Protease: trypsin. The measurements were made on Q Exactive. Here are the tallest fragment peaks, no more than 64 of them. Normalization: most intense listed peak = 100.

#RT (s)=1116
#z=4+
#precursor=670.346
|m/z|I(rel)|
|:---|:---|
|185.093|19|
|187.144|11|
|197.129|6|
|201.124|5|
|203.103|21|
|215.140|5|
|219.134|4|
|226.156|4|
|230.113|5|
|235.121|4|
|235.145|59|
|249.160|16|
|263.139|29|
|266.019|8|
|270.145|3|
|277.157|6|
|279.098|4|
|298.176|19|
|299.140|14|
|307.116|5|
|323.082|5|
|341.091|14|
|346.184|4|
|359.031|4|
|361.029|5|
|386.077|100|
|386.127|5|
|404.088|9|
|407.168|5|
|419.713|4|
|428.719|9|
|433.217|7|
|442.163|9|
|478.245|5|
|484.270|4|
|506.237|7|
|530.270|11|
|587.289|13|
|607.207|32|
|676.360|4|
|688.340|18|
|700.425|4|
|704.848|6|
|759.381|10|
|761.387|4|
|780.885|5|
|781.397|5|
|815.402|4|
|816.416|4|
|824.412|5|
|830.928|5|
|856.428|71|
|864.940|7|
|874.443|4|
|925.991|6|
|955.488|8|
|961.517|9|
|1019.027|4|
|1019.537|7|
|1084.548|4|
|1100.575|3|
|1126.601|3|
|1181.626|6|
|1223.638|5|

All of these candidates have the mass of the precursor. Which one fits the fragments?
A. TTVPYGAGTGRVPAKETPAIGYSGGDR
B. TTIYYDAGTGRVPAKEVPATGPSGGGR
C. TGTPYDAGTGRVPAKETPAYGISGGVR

B
In terms of matched b and y ions, the counts are 1 for A, 17 for B and 0 for C.

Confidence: 0.99
Marked peaks:
346.184  y4+
433.217  y5+
530.270  y6+
587.289  y7+
688.340  y8+
759.381  y9+
856.428  y10+
428.719  y10++
955.488  y11+
478.245  y11++
1084.548  y12+
925.991  y20++
961.517  y21++
1019.027  y22++
1100.575  y23++
203.103  b2+
816.416  b25+++
419.713  y10-H2O++
185.093  b2-H2O+
298.176  b3-H2O+
230.113  internal AGT
270.145  internal PAT
442.163  internal YYD
1019.537  y22++ 13C